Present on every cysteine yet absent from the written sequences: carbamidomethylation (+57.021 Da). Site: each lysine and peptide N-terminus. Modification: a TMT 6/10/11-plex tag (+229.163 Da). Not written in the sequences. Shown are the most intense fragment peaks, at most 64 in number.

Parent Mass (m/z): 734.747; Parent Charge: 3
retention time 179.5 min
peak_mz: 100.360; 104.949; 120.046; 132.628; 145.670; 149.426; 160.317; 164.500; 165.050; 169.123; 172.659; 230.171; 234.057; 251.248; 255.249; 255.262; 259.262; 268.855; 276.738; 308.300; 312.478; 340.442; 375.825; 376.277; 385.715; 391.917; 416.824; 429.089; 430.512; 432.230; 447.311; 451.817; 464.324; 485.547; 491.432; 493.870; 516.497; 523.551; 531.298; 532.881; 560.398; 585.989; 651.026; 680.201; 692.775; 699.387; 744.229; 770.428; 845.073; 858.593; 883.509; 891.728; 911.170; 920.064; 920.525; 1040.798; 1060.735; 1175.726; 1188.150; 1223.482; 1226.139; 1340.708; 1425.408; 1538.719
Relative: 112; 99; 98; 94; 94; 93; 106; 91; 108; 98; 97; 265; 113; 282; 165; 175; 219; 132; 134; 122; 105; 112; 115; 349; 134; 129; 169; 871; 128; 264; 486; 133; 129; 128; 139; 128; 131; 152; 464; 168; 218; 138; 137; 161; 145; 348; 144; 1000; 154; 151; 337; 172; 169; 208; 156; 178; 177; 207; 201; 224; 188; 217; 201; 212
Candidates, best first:
#1 SDVPAALLSEATEELAK [very high]
Cleavages seen: 8 of 16
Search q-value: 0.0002
Protein: Macrophage migration inhibitory factor (A0A3Q2EGT6)
Location: 13-29
Organism: Cyprinodon variegatus
Observed mass: 2201.219 Da
Order not shown by the fragments: S1-D2, P4-A5, L8-E14
Interpreted peaks: 230.171: intact tag | 376.277: y1 | 432.230: b2 | 447.311: y2 | 531.298: b3 | 560.398: y3 | 699.387: b5 | 770.428: b6 | 883.509: b7

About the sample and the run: Organism(s): Cyprinodon variegatus. Experimental condition: run type: fraction series; material: liver; sex: male; TMT mix: 5 ethinyl estradiol 100 ng/L pools and 5 solvent control (DMSO) pools; time: 7 days exposure. Proteins were cut into peptides with trypsin. Acquisition was done on LTQ Orbitrap Elite.